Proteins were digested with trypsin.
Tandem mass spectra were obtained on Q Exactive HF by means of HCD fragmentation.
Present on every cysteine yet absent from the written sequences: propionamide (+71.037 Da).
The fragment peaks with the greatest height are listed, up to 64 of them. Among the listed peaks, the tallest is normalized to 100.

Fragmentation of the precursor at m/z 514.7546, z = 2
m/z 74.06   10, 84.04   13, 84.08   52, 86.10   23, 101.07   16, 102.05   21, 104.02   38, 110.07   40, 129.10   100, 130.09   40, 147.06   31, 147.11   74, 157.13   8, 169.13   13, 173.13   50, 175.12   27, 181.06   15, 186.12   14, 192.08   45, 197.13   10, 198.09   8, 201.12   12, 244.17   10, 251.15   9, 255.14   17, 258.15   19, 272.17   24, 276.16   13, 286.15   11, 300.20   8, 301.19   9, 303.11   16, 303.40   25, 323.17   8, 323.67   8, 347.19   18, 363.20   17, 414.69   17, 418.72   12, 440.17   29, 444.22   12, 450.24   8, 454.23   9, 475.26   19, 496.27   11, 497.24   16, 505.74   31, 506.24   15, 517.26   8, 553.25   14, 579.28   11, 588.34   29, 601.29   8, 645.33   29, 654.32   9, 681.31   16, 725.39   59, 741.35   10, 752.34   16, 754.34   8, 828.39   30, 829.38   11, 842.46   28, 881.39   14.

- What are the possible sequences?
  SLSSHSEGPK, probable

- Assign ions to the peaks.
  Imm-E-H2O 84.04, Imm-K-NH3 84.08, Imm-L/I 86.10, Imm-E 102.05, Imm-H 110.07, y1-H2O 129.10, y1-NH3 130.09, y1 147.11, a2 173.13, b2 201.12, y2 244.17, y3 301.19, y8^2 414.69, prec-H2O^2 505.74, prec-NH3^2 506.24, y5 517.26, y6 654.32, y7 741.35, y8 828.39
Probably co-isolated: CQHLQAEK/2 at m/z 514.25, with y2 276.16, b2 303.11, y3 347.19, b3 440.17, b4 553.25, y5 588.34, b5 681.31, y6 725.39, b7 881.39